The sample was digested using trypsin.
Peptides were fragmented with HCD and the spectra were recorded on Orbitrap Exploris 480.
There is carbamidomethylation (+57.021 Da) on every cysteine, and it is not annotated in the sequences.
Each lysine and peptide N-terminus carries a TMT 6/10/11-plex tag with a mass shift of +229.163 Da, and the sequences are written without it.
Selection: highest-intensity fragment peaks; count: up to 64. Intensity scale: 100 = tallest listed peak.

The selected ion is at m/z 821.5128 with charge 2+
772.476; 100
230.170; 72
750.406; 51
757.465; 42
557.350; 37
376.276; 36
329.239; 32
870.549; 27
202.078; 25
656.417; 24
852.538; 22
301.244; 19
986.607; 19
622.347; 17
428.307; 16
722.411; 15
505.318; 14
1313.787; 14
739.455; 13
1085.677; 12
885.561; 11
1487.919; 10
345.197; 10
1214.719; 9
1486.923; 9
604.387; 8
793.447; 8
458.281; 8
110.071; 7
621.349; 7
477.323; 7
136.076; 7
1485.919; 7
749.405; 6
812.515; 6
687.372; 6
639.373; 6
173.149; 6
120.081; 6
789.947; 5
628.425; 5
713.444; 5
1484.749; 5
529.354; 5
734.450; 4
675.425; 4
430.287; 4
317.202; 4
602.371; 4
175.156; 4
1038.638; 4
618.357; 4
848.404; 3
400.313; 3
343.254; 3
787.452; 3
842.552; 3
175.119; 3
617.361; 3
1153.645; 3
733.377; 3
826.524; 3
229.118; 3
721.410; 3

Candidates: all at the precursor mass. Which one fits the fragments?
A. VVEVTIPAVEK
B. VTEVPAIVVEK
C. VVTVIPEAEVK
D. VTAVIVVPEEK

A - VVEVTIPAVEK. Tally of matched b and y ions: 17 for A, 7 for B, 11 for C and 5 for D.

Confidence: 0.99
Explained peaks:
y1	376.28
y2	505.32
y3	604.39
y4	675.43
y5	772.48
y6	885.56
y7	986.61
y8	1085.68
y9	1214.72
y10	1313.79
b1	329.24
b2	428.31
b3	557.35
b4	656.42
b5	757.47
b6	870.55
b8	1038.64
b5-H2O	739.46
b6-H2O	852.54
a1	301.24
a2	400.31
a3	529.35
a4	628.43
a6	842.55
p-H2O++	812.52
int VE	229.12
intact tag	230.17